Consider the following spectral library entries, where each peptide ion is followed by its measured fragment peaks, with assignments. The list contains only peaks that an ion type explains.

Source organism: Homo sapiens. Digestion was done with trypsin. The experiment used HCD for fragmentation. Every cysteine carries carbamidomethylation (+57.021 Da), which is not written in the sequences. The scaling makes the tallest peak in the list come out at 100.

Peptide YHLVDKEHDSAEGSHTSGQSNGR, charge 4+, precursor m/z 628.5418
110.073 (35) "imm(H)"
136.077 (6) "imm(Y)"
273.136 (23) "a2"
301.132 (100) "b2"
414.218 (26) "b3"
433.223 (7) "y4"
542.906 (7) "y16³⁺"
544.257 (8) "y11²⁺"
561.275 (5) "y5"
569.268 (6) "b9²⁺"
587.775 (33) "y22⁴⁺"
588.027 (34) "y22⁴⁺ M+1"
588.274 (40) "y22⁴⁺ M+2"
618.302 (31) "y6"
624.040 (26) "precursor-H2O⁴⁺"
624.289 (67) "precursor-NH3⁴⁺"
624.540 (46) "precursor-NH3⁴⁺ M+1"
666.961 (15) "y19³⁺"
687.806 (16) "y14²⁺"
688.308 (18) "y7-NH3"
699.982 (28) "y20³⁺"
700.322 (43) "y20³⁺ M+1"
705.332 (46) "y7"
736.323 (5) "y15-H2O²⁺"
737.678 (57) "y21³⁺"
738.014 (97) "y21³⁺ M+1"
745.326 (20) "y15²⁺"
784.855 (5) "b14²⁺"
806.385 (47) "y8"
813.849 (15) "y16²⁺"
878.376 (6) "y17²⁺"
925.449 (5) "y9-H2O"
943.435 (7) "y9"
Est. probability: 0.99

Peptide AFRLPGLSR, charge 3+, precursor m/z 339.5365
120.081 (12) "imm(F)"
158.092 (2) "y1-NH3"
175.119 (4) "y1"
188.108 (4) "b3²⁺"
191.117 (12) "a2"
219.112 (2) "b2"
244.652 (3) "b4²⁺"
245.123 (3) "y2-NH3"
262.150 (20) "y2"
265.156 (16) "y5²⁺"
293.179 (4) "b5²⁺"
321.688 (4) "b6²⁺"
375.215 (15) "b3"
390.744 (2) "y7-H2O²⁺"
391.238 (2) "y7-NH3²⁺"
399.749 (54) "y7²⁺"
432.255 (41) "y4"
460.301 (6) "a4"
464.775 (2) "y8-NH3²⁺"
473.283 (100) "y8²⁺"
488.297 (24) "b4"
529.308 (18) "y5"
642.372 (15) "b6"
Est. probability: 0.99